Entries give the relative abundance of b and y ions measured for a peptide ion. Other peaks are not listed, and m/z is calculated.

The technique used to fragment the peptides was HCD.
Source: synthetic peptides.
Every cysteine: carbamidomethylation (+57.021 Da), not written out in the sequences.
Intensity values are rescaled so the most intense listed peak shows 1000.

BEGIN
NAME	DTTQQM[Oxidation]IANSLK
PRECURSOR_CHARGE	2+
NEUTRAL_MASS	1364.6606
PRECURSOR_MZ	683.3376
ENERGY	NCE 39
ProductMz    INTENSITY    label
147.113      810          y1+
217.082      460          b2+
260.197      430          y2+
347.229      470          y3+
446.188      60           b4+
461.272      540          y4+
532.309      1000         y5+
574.247      80           b5+
645.393      510          y6+
721.282      30           b6+
792.428      240          y7+
920.487      180          y8+
1048.546     40           y9+
END

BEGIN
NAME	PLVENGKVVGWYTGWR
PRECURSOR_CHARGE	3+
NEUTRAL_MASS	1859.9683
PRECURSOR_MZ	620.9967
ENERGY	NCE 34
ProductMz    INTENSITY    label
175.119      260          y1+
211.144      730          b2+
310.213      130          b3+
361.198      120          y2+
418.220      190          y3+
419.245      90           b8++
439.255      120          b4+
519.267      330          y4+
553.298      30           b5+
610.320      90           b6+
626.335      50           y10++
654.846      40           y11++
682.331      500          y5+
711.867      80           y12++
738.414      150          b7+
776.389      80           y13++
825.923      180          y14++
837.483      60           b8+
868.410      260          y6+
882.465      120          y15++
925.432      1000         y7+
936.551      30           b9+
993.573      30           b10+
1024.500     700          y8+
1123.568     390          y9+
1251.663     30           y10+
1308.685     40           y11+
1551.770     30           y13+
END

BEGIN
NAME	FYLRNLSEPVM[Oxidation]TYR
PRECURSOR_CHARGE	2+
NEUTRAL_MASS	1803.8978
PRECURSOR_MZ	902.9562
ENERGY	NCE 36
ProductMz    INTENSITY    label
175.119      560          y1+
311.139      470          b2+
338.182      290          y2+
424.223      80           b3+
439.230      160          y3+
512.267      30           b8++
560.793      70           b9++
580.324      240          b4+
694.367      90           b5+
782.387      160          y6+
807.451      100          b6+
894.483      210          b7+
998.461      100          y8+
1023.526     1000         b8+
1111.545     30           y9+
1120.579     30           b9+
1219.647     250          b10+
1225.588     30           y10+
END

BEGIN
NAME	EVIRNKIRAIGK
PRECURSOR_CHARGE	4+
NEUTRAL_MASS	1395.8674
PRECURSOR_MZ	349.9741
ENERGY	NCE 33
ProductMz    INTENSITY    label
147.113      550          y1+
204.134      650          y2+
229.118      50           b2+
272.682      120          y5++
317.218      90           y3+
329.224      550          y6++
337.214      20           b8+++
352.565      800          y9+++
388.255      110          y4+
390.259      1000         y10+++
393.271      170          y7++
417.595      140          b11+++
423.282      200          y11+++
427.266      170          b7++
450.293      110          y8++
544.357      180          y5+
584.885      30           y10++
612.346      220          b5+
657.441      250          y6+
785.536      60           y7+
END

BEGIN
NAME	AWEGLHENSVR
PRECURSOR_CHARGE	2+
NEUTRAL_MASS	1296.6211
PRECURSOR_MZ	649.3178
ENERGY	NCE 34
ProductMz    INTENSITY    label
175.119      290          y1+
258.124      740          b2+
274.187      50           y2+
361.219      80           y3+
371.186      620          y6++
387.166      50           b3+
427.728      70           y7++
444.188      150          b4+
456.238      320          y8++
475.262      360          y4+
520.760      250          y9++
557.272      30           b5+
604.305      620          y5+
613.799      190          y10++
694.331      50           b6+
741.364      1000         y6+
823.373      30           b7+
854.448      180          y7+
911.469      900          y8+
1024.448     20           b9+
1040.512     940          y9+
1226.591     10           y10+
END

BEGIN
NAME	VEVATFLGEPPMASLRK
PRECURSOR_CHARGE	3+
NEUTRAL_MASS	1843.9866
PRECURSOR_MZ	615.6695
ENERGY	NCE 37
ProductMz    INTENSITY    label
147.113      40           y1+
229.118      740          b2+
303.214      20           y2+
328.187      110          b3+
353.207      10           y6++
399.224      20           b4+
401.734      210          y7++
416.298      20           y3+
450.260      620          y8++
500.271      10           b5+
503.330      50           y4+
543.292      20           y10++
574.367      160          y5+
599.834      20           y11++
647.340      20           b6+
673.368      10           y12++
705.408      150          y6+
802.460      440          y7+
899.513      1000         y8+
1028.556     50           y9+
1085.577     340          y10+
1198.661     120          y11+
1345.730     20           y12+
END

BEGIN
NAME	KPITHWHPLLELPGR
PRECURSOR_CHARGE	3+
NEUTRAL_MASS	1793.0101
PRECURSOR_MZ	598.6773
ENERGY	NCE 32
ProductMz    INTENSITY    label
175.119      40           y1+
226.155      60           b2+
329.193      190          y3+
339.239      40           b3+
440.287      20           b4+
442.277      230          y4+
447.774      300          y8++
450.746      190          b7++
499.272      50           b8++
516.303      50           y9++
555.814      60           b9++
571.320      280          y5+
577.346      50           b5+
609.343      40           y10++
612.356      30           b10++
676.877      40           b11++
677.873      120          y11++
684.404      590          y6+
728.396      230          y12++
733.419      10           b12++
763.425      100          b6+
784.938      130          y13++
797.488      200          y7+
833.465      580          y14++
894.541      1000         y8+
900.484      220          b7+
1031.600     260          y9+
1217.679     130          y10+
END

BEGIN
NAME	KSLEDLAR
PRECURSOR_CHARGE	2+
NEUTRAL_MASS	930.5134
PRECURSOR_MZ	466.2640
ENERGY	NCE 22
ProductMz    INTENSITY    label
175.119      70           y1+
216.134      80           b2+
246.156      20           y2+
329.218      30           b3+
359.240      160          y3+
458.261      560          b4+
474.267      100          y4+
573.288      110          b5+
603.310      140          y5+
686.372      20           b6+
716.394      350          y6+
757.409      30           b7+
803.426      1000         y7+
END